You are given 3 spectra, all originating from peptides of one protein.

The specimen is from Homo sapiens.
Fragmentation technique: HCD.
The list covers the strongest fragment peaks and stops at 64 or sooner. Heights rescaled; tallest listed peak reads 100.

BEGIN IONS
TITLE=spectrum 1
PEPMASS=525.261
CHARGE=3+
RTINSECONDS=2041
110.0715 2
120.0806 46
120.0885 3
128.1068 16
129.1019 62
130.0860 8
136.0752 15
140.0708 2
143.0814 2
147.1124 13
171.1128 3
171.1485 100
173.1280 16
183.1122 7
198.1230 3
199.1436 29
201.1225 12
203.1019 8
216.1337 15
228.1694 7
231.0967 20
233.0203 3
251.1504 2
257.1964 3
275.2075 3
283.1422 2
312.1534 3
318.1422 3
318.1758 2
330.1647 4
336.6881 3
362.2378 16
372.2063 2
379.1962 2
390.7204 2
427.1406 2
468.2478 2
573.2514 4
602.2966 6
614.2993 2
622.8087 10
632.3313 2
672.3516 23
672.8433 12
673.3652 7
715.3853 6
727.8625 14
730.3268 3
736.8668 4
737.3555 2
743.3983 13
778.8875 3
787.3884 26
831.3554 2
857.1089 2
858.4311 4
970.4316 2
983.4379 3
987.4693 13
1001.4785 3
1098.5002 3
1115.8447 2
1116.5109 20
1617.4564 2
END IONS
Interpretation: TEVKEEDAFYSKK
Conf.: 99%
Close rivals: none close
Identified fragments: 147.11 y1; 275.21 y2; 362.24 y3; 336.69 y5(2+); 743.40 y6; 372.21 y6(2+); 858.43 y7; 987.47 y8; 1116.51 y9; 622.81 y10(2+); 736.87 y12(2+); 231.10 b2; 330.16 b3; 129.10 y1-H2O; 130.09 y1-NH3; 257.20 y2-H2O; 1098.50 y9-H2O; 614.30 y10-NH3(2+); 727.86 y12-H2O(2+); 312.15 b3-H2O; 203.10 a2; 787.39 prec(2+); 379.20 YSK internal; 120.08 Imm-F; 136.08 Imm-Y

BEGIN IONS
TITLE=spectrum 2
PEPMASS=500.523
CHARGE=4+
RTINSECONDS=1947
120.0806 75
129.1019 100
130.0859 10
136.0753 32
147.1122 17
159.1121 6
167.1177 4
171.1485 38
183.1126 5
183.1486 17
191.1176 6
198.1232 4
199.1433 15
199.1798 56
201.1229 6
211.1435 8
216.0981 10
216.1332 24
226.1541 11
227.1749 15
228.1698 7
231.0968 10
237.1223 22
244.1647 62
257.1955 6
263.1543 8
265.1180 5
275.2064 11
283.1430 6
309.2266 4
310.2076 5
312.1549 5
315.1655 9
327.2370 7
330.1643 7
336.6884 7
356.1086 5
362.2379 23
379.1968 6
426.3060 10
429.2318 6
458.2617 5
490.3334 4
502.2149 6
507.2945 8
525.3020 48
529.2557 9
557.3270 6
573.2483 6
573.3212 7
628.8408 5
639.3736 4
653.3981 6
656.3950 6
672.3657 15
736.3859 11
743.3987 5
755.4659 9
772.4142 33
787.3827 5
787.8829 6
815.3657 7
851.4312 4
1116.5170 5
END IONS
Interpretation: KVVVTEVKEEDAFYSKK
Conf.: 99%
Close rivals: none close
Identified fragments: 147.11 y1; 275.21 y2; 362.24 y3; 525.30 y4; 263.15 y4(2+); 672.37 y5; 336.69 y5(2+); 743.40 y6; 1116.52 y9; 787.38 y13(2+); 228.17 b2; 327.24 b3; 426.31 b4; 656.40 b6; 755.47 b7; 628.84 b11(2+); 129.10 y1-H2O; 130.09 y1-NH3; 257.20 y2-H2O; 507.29 y4-H2O; 211.14 b2-NH3; 309.23 b3-H2O; 310.21 b3-NH3; 639.37 b6-NH3; 312.15 VTE-H2O internal; 330.16 VTE internal; 379.20 YSK internal; 429.23 VVTE internal; 458.26 TEVK internal; 502.21 KEED internal; 120.08 Imm-F; 136.08 Imm-Y; 787.88 y13(2+) iso1

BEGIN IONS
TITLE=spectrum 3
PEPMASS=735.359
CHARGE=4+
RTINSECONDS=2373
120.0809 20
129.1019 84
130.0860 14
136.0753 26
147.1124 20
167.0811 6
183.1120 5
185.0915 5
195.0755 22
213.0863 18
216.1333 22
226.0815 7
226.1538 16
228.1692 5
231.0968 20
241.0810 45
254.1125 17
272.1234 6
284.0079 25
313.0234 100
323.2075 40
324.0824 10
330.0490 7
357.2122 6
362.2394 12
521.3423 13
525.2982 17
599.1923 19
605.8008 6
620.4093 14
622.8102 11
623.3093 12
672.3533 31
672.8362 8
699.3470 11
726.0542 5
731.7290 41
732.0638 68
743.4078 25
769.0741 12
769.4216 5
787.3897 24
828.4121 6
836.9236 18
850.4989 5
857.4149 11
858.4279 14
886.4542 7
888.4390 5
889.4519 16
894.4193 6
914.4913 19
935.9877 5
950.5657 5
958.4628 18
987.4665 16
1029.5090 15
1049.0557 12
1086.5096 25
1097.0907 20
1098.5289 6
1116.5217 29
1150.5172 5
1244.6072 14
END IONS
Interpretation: EEENDEPPKVVVTEVKEEDAFYSKK
Conf.: 99%
Close rivals: none close
Identified fragments: 147.11 y1; 362.24 y3; 525.30 y4; 743.41 y6; 858.43 y7; 987.47 y8; 1116.52 y9; 1244.61 y10; 622.81 y10(2+); 672.35 y11(2+); 787.39 y13(2+); 836.92 y14(2+); 886.45 y15(2+); 935.99 y16(2+); 1097.09 y19(2+); 731.73 y19(3+); 1098.53 b19(2+); 129.10 y1-H2O; 130.09 y1-NH3; 828.41 y14-NH3(2+); 241.08 b2-H2O; 599.19 b5-H2O; 231.10 a2; 323.21 PPK internal; 357.21 EVK internal; 521.34 PPKVV internal; 620.41 PPKVVV internal; 120.08 Imm-F; 136.08 Imm-Y; 623.31 y10(2+) iso1; 732.06 y19(3+) iso1

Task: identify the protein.
Nuclear pore complex protein Nup50 (NUP50, Q9UKX7).

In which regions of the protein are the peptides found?
EEENDEPPKVVVTEVKEEDAFYSKK (338-362), KVVVTEVKEEDAFYSKK (346-362), TEVKEEDAFYSKK (350-362).

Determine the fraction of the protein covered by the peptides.
5% of the sequence (25 out of 468 residues).